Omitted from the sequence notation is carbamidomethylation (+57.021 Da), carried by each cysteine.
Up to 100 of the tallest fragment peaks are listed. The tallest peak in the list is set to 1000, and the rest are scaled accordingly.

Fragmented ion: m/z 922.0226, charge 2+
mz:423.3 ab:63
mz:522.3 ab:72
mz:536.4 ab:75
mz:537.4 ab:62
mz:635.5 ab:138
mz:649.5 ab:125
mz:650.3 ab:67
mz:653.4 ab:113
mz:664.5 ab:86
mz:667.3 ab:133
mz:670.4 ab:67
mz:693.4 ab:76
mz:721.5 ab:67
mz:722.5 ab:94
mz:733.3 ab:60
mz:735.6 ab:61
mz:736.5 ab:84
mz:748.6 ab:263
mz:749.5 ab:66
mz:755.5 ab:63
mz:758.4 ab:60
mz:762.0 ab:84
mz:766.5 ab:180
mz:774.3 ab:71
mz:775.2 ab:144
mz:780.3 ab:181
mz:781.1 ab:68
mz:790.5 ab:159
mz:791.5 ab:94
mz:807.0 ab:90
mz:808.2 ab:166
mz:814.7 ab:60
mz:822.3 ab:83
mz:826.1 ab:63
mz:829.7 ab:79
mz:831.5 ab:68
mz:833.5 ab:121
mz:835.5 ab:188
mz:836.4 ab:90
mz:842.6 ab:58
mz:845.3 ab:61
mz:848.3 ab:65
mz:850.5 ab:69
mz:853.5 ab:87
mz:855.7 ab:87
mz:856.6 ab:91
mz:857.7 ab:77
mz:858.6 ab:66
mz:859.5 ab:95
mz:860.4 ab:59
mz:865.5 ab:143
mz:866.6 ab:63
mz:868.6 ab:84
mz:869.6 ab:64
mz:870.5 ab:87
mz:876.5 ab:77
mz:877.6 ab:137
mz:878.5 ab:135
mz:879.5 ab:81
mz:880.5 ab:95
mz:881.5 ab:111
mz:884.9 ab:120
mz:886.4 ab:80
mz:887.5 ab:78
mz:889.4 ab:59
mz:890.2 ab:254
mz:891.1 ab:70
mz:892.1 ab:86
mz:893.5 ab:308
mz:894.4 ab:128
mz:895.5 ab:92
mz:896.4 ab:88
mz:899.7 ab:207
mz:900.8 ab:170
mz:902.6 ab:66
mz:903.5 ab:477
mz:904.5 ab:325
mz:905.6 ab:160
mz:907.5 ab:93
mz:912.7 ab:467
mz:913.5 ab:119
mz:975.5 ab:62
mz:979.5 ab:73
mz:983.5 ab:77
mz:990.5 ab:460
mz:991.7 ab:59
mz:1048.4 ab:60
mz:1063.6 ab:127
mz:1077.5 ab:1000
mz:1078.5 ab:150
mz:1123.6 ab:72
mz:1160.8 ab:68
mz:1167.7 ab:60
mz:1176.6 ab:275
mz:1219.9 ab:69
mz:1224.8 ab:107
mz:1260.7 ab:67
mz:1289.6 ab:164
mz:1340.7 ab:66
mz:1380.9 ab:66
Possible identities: {"LLTILLVSPILM[+15.9949]HSNY": "99%"}
Modified residues: oxidation on M12
Bonds covered: 8 of 15
Observed mass: 1842.031 Da
Peptide ends: one end was not made by the enzyme
Marked peaks: {"b4-H2O": 423.3, "b5-H2O": 536.4, "b6-H2O": 649.5, "y5-NH3": 650.3, "y5 or b6": 667.3, "b7-H2O": 748.6, "b7-H2O 13C": 749.5, "y13(2+)": 758.4, "b7": 766.5, "y6": 780.3, "y6 13C": 781.1, "b8-H2O": 835.5, "b8-H2O 13C": 836.4, "b8": 853.5, "y15(2+)": 865.5, "y7": 893.5, "y7 13C": 894.4, "parent-H2O(2+)": 912.7, "y8": 990.5, "b10": 1063.6, "y9": 1077.5, "y9 13C": 1078.5, "y10": 1176.6, "y11": 1289.6}

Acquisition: Conditions of this sample: run type: standard; material: synthetic tryptic peptide pool. The spectra come from Orbitrap Fusion ETD, and fragmentation was by CID. MS2 resolution: low (0.5 m/z tolerance). Sample: chemically synthesised peptides.